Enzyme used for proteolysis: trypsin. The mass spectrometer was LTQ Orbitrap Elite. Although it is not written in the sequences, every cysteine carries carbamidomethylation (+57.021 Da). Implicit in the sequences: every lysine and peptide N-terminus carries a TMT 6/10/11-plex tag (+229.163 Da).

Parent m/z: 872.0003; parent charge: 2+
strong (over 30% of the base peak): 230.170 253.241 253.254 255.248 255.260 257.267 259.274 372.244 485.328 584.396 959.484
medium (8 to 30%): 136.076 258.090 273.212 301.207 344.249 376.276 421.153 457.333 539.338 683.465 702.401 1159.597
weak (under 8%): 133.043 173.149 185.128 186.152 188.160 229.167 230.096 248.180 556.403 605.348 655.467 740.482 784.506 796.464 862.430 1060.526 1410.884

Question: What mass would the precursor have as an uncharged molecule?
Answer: Result 1741.986 Da; calc: (m/z − 1.00728) × 2.

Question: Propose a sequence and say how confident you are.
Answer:
- AALVVTPCYYK - 0.99

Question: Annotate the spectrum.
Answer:
- imm. C(cam), 133.043
- imm. Y, 136.076
- int AL, 185.128
- int PC-CO, 230.096
- cleaved tag, 230.170
- int PC, 258.090
- a1, 273.212
- b1, 301.207
- a2, 344.249
- b2, 372.244
- y1, 376.276
- int PCY, 421.153
- a3, 457.333
- b3, 485.328
- y2, 539.338
- a4, 556.403
- b4, 584.396
- a5, 655.467
- b5, 683.465
- y3, 702.401
- b6, 784.506
- y4, 862.430
- y5, 959.484
- y6, 1060.526
- y7, 1159.597

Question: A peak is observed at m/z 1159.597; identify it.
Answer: The identity of the m/z 1159.597 peak is y7: the last 7 residues (VTPCYYK), charge 1+.

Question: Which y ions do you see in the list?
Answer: y1, y2, y3, y4, y5, y6 and y7.

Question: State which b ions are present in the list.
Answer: b1, b2, b3, b4, b5 and b6.

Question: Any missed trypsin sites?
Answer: None were missed.